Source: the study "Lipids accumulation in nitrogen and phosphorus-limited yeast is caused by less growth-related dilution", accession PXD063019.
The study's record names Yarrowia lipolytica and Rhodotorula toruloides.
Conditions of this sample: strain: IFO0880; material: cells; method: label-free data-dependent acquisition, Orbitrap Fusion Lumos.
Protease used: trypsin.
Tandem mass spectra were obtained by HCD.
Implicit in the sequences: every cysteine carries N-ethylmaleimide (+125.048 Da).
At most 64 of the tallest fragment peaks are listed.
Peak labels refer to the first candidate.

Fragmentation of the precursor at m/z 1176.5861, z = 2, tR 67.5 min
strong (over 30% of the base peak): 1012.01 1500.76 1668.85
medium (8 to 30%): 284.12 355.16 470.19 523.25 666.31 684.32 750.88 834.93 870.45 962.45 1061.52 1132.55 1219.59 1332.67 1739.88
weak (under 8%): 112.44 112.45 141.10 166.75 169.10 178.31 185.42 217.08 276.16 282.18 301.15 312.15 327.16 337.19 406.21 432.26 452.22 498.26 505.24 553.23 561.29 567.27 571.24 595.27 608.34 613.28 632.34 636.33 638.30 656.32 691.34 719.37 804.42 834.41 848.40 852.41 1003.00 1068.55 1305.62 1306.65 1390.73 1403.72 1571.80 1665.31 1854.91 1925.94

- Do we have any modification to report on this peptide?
  No, none.

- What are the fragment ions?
  141.10 (int PA-CO), 169.10 (int PA), 217.08 (b2), 276.16 (y2), 282.18 (int LPA), 284.12 (int PAD), 312.15 (b3-H2O), 337.19 (int APAP), 355.16 (int PADA), 432.26 (y4), 452.22 (int PADAP), 498.26 (b5), 523.25 (int PADAPA), 561.29 (y5), 595.27 (b6-H2O), 613.28 (b6), 632.34 (y6), 656.32 (a7), 666.31 (b7-H2O), 684.32 (b7), 719.37 (y7), 750.88 (y15++), 834.41 (b9-H2O), 834.93 (y17++), 848.40 (y8), 852.41 (b9), 870.45 (y18++), 962.45 (y9), 1003.00 (y21-H2O++), 1012.01 (y21++), 1061.52 (y10), 1068.55 (y22++), 1132.55 (y11), 1219.59 (y12), 1332.67 (y13), 1390.73 (b15), 1403.72 (y14), 1500.76 (y15), 1571.80 (y16), 1668.85 (y17), 1739.88 (y18), 1854.91 (y19), 1925.94 (y20)

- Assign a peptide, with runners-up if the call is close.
  DTLPADAPAPALSAVNESAEGVTR, probability 99%

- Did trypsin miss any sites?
  None were missed.